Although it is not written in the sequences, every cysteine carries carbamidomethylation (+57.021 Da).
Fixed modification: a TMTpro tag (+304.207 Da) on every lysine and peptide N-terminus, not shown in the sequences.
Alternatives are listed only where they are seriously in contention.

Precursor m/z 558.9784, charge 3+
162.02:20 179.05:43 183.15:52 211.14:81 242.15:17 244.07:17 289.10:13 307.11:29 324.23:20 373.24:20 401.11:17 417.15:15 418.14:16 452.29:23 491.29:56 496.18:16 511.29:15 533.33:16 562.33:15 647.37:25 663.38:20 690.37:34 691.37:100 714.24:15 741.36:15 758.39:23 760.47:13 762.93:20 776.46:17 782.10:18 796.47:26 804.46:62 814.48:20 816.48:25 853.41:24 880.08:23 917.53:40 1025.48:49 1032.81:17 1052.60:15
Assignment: WAELLPLLQQC
Confidence: almost certain
Other candidates: none
Elemental formula: C71[13C]7H124N16[15N]2O20S; Calculated monoisotopic mass: 1673.9136 Da; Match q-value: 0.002; Protein: Ribonuclease inhibitor (RNH1, P13489); Residues: 20-30; Observed mass: 1673.913 Da
Annotation: y1 179.05 | y2-18 289.10 | y2 307.11 | int LLP 324.23 | y3-18 417.15 | y3-17 418.14 | int PLLQ 452.29 | b1 491.29 | b2 562.33 | a3 663.38 | b3 691.37 | y6-17 741.36 | y6 758.39 | a4 776.46 | b4 804.46 | b5 917.53

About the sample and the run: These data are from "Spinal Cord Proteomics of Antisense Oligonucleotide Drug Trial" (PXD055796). The sample was taken from Homo sapiens. Recorded for this sample: run type: fraction series; material: spinal cord tissue; extract: high-pH reversed-phase peptide fraction; fraction: 24. The peptides come from proteins digested with trypsin. The mass spectrometer used was Orbitrap Astral, with HCD as the fragmentation method.